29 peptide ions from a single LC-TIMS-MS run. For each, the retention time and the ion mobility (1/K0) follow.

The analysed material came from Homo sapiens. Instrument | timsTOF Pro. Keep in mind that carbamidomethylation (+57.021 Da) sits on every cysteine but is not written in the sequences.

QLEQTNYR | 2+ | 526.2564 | 20.1 min | 0.856
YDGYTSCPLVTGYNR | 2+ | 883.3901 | 51.5 min | 1.087
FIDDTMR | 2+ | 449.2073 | 35.3 min | 0.816
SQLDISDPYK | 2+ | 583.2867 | 44.9 min | 0.910
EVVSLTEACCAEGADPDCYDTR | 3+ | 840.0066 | 56.3 min | 1.010
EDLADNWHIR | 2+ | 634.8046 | 47.1 min | 0.940
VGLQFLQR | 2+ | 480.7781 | 55.4 min | 0.839
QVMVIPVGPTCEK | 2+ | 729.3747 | 56.3 min | 1.006
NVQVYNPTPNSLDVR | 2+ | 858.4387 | 53.0 min | 1.067
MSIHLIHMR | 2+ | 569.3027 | 39.2 min | 0.929
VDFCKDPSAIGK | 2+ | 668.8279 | 36.2 min | 0.979
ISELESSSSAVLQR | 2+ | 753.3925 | 45.7 min | 1.000
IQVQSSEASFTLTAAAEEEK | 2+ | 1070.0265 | 61.0 min | 1.236
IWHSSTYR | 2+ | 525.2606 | 19.3 min | 0.870
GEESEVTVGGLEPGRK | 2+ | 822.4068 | 36.7 min | 1.084
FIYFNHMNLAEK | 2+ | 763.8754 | 57.6 min | 1.057
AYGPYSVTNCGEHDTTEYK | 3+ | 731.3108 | 38.3 min | 0.944
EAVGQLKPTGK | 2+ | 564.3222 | 20.0 min | 0.892
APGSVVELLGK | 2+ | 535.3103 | 57.4 min | 0.886
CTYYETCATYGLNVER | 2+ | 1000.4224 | 54.4 min | 1.149
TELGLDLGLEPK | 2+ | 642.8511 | 69.9 min | 0.974
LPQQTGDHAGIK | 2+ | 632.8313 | 20.3 min | 0.941
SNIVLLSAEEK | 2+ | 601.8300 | 49.3 min | 0.936
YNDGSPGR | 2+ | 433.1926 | 0.3 min | 0.780
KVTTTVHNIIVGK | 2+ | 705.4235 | 30.1 min | 0.998
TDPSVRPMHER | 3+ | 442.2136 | 15.5 min | 0.761
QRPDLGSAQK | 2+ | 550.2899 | 13.3 min | 0.874
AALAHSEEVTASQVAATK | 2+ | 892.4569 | 34.5 min | 1.150
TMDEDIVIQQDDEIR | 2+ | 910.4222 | 57.8 min | 1.091